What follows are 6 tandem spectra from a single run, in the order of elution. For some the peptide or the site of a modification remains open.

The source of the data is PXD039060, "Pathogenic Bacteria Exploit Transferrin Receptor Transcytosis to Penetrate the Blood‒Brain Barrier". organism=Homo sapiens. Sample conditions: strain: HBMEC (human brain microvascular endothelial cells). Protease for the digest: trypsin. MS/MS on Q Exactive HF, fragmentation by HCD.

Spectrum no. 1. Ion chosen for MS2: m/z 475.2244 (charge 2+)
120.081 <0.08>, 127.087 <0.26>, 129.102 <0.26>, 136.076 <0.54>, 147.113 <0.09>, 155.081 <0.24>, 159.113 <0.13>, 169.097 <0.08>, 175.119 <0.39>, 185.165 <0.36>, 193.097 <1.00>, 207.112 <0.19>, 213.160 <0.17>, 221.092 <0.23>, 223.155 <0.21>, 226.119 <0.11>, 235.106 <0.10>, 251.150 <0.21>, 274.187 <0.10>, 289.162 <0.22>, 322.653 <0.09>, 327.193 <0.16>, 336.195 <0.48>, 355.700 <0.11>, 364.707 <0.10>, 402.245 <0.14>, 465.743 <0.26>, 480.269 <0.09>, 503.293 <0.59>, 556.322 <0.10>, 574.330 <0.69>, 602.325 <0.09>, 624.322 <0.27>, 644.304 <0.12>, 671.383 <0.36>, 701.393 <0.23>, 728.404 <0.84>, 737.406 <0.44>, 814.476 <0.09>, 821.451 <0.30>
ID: SFAPDGEAR
Confidence: very low
Assignments: 175.119 y1; 207.112 a2; 644.304 y6; 235.106 b2; 322.653 y6^2; 120.081 F immonium

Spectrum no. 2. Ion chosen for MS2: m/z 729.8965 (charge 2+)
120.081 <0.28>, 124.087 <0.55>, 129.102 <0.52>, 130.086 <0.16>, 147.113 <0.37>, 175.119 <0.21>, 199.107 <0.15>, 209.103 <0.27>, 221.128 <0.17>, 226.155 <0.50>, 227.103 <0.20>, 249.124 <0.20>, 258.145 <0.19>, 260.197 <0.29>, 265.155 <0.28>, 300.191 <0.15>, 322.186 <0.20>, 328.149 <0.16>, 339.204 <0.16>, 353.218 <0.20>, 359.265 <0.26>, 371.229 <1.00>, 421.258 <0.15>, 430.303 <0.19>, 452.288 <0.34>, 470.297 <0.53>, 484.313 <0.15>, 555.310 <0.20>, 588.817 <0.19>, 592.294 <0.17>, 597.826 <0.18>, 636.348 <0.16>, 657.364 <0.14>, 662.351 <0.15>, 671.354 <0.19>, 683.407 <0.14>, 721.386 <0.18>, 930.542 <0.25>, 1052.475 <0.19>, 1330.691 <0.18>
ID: KPTLDKPSPETFV
Confidence: very high
Mods: none | Intensity explained: 28% | Cleavage: one end was not made by the enzyme
Assignments: 226.155 b2; 120.081 F immonium; 265.155 y2; 555.310 b5; 671.354 b12^2; 588.817 b11-18^2; 721.386 p-17^2; 597.826 b11^2; 1330.691 y12; 592.294 y5; 328.149 int. PET; 662.351 b12-18^2; 683.407 b6

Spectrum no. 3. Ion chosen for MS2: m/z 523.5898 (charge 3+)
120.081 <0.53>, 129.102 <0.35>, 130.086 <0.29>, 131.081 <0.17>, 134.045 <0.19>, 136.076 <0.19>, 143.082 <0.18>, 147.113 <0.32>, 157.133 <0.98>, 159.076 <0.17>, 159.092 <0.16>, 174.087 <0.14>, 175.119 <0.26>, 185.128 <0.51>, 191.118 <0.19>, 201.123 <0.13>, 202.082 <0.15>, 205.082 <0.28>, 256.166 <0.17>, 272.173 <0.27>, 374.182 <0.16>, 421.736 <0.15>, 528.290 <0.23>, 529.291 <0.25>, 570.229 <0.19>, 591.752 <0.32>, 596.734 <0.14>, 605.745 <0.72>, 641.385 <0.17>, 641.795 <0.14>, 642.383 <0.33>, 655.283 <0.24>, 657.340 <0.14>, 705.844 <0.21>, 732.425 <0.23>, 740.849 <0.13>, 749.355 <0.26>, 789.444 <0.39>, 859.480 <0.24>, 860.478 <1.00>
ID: ASAELALGENSEVLK with a calcium ion in place of two protons (+37.947 Da); the site is not settled
Confidence: low
Assignments: 129.102 y1-18; 147.113 y1; 130.086 y1-17; 749.355 y14^2; 705.844 y13^2; 131.081 a2; 159.076 b2; 740.849 y14-17^2

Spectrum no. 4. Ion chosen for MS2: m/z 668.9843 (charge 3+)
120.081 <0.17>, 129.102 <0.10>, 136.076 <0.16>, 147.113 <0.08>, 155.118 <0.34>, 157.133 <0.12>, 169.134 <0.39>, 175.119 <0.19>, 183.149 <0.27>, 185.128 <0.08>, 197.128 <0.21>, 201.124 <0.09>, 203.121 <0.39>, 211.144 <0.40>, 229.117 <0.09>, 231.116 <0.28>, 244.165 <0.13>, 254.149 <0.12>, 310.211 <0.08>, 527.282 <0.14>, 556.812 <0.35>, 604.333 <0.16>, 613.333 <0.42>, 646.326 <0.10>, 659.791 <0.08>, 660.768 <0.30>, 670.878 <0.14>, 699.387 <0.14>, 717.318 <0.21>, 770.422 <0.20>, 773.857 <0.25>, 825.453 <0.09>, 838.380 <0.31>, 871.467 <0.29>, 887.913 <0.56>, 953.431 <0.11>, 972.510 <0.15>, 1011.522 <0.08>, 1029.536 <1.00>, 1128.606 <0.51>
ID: VMVELLGSYTEDNASQAR with a sodium ion in place of a proton (+21.982 Da); the site is not settled
Confidence: low
Assignments: 887.913 y16^2; 203.121 a2; 838.380 y15^2; 660.768 y12^2; 231.116 b2; 773.857 y14^2; 717.318 y13^2; 175.119 y1; 136.076 Y immonium; 953.431 y17^2; 646.326 y6

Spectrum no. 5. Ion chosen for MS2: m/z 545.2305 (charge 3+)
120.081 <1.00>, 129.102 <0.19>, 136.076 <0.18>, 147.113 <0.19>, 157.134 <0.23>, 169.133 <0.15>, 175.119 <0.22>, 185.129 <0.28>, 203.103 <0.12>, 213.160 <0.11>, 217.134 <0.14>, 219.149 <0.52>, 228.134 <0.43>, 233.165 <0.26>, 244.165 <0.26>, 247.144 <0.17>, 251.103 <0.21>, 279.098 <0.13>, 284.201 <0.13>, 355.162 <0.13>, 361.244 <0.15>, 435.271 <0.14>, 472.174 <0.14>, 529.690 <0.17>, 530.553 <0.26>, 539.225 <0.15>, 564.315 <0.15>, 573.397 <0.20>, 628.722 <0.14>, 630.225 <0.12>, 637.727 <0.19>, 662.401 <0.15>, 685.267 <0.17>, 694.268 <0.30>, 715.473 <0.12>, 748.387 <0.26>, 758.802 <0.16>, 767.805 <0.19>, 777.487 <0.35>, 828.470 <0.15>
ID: VFITDDFHDMMPK with a calcium ion in place of two protons (+37.947 Da) (unlocalised)
Confidence: high
Assignments: 120.081 F immonium; 219.149 a2; 694.268 y11^2; 244.165 y2; 637.727 y10^2; 767.805 y12^2; 147.113 y1; 129.102 y1-18; 247.144 b2; 529.690 y8^2; 685.267 y11-18^2; 758.802 y12-18^2; 539.225 p-18^3; 628.722 y10-18^2; 472.174 y7^2

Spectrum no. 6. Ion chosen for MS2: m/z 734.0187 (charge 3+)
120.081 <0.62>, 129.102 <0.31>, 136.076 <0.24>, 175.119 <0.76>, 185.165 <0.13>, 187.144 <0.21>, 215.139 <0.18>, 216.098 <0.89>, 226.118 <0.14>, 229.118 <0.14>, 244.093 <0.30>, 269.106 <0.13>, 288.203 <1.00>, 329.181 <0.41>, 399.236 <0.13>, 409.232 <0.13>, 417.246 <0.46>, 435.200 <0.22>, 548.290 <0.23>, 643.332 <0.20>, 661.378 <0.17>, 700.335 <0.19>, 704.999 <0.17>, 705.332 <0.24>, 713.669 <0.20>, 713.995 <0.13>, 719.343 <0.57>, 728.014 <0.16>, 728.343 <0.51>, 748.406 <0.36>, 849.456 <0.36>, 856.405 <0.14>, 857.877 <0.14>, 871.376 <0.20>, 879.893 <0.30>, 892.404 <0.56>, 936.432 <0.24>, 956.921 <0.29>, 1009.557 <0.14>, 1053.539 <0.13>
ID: TNLIVNYLPQNMTQDELR with a calcium ion in place of two protons (+37.947 Da); the site is not settled
Confidence: low
Assignments: 288.203 y2; 216.098 b2; 175.119 y1; 728.343 p-17^3; 417.246 y3; 329.181 b3; 879.893 y14^2; 136.076 Y immonium; 936.432 y15^2; 871.376 y14-17^2; 700.335 y17^3; 728.014 p-18^3; 226.118 int. PQ; 399.236 y3-18